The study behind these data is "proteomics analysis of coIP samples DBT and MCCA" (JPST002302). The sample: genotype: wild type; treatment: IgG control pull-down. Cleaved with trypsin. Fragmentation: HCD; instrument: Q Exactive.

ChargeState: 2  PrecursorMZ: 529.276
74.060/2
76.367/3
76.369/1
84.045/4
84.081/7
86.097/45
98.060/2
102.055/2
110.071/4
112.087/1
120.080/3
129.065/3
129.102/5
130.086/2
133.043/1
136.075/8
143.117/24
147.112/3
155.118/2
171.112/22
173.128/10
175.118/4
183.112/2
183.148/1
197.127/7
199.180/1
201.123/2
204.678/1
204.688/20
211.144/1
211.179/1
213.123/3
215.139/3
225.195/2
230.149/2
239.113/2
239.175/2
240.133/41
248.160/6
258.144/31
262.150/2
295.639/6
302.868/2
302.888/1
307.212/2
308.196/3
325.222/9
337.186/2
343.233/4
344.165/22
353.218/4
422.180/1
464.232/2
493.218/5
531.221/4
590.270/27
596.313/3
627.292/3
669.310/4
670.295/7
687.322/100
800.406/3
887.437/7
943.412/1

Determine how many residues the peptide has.
Residue count: 10.

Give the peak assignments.
86.097 imm. L/I
112.087 imm. R-17
133.043 imm. C(cam)
143.117 a2
171.112 b2
173.128 int LS-28
175.118 y1
183.112 int LS-18
183.148 int LP-28
201.123 int LS
211.144 int LP
230.149 a3
240.133 b3-18
258.144 b3
262.150 y2
295.639 y5(2+)
308.196 int LPP
344.165 y6(2+)
353.218 b4-18
422.180 y3
493.218 y4
590.270 y5
669.310 y6-18
670.295 y6-17
687.322 y6
800.406 y7
887.437 y8

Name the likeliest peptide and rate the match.
GLSLPPAC[Carbamidomethyl]SR
Certainty: very strong

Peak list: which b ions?
b2 and b3.

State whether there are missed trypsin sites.
No missed cleavages.

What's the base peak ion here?
The m/z 687.322 peak is y6, meaning the last 6 residues (PPACSR), charge 1+.

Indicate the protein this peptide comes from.
Creatine kinase S-type, mitochondrial (Ckmt2, Q6P8J7), residues 173 to 182.